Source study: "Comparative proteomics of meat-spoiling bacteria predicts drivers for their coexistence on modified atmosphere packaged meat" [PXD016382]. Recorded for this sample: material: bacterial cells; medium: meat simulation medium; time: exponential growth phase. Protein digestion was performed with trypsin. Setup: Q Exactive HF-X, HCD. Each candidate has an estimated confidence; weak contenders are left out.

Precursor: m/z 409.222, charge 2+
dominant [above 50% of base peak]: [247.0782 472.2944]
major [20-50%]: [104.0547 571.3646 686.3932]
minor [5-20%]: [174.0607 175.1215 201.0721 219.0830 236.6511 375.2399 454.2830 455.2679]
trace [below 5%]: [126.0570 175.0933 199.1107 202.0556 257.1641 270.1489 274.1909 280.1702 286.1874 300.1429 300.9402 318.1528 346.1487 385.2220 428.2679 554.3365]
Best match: MDVPTVR, 0.99
PTMs: none | Molecular formula: C34H60N10O11S | Intensity explained: 92% | Cleavages seen: 6 of 6 | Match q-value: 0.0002 | From protein: Trigger factor (tig, A0A1D2L5E3) | Position in protein: 391-397 | Organism: Brochothrix thermosphacta | Observed mass: 816.429 Da
Marked peaks: 175.1215 = y1, 274.1909 = y2, 375.2399 = y3, 472.2944 = y4, 236.6511 = y4^2, 571.3646 = y5, 286.1874 = y5^2, 686.3932 = y6, 247.0782 = b2, 346.1487 = b3, 257.1641 = y2-NH3, 454.2830 = y4-H2O, 455.2679 = y4-NH3, 554.3365 = y5-NH3, 219.0830 = a2, 318.1528 = a3, 199.1107 = PT internal, 104.0547 = Imm-M